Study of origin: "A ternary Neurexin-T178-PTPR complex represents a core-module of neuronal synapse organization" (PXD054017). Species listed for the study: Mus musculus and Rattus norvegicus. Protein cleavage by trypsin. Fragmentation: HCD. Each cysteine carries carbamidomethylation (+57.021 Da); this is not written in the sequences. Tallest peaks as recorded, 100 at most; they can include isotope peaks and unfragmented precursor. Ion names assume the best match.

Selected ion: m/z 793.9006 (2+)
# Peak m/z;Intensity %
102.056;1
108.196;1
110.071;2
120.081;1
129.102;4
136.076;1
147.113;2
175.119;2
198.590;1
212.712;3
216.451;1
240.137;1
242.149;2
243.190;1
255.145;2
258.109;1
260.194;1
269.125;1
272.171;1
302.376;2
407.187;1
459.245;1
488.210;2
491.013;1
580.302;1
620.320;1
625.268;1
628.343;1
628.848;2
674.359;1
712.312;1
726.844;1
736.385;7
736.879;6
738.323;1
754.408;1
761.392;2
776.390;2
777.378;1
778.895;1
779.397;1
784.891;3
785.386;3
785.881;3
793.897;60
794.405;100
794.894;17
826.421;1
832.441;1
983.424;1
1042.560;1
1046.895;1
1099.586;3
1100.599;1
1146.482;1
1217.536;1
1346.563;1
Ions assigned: 175.119 is y1 +R, 272.171 is y2 +P, 674.359 is y6, 761.392 is y7 +S, 832.441 is y8 +A, 1042.560 is y10 +PL, 1099.586 is y11 +G, 628.343 is y12²⁺ +R, 736.385 is y14²⁺ +SE, 488.210 is b4, 255.145 is y2-NH3, 784.891 is prec-H2O²⁺, 785.386 is prec-NH3²⁺, 793.897 is prec²⁺, 102.056 is Imm-E, 120.081 is Imm-F, 628.848 is y12²⁺ M+1, 736.879 is y14²⁺ M+1, 785.881 is prec-NH3²⁺ M+1, 794.405 is prec²⁺ M+1, 794.894 is prec²⁺ M+2, 1100.599 is y11 M+1
Interpretation: DSERGPLASPAFSPR
Chance of being right: 99%
Modified residues: none | Formula: C68H107N21O23 | Calculated monoisotopic mass: 1585.7849 Da | Error: +1.1 ppm | Cleavages seen: 9 of 14 | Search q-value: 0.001 | Stretches of unproven order: S2-E3, P6-L7, P10-S13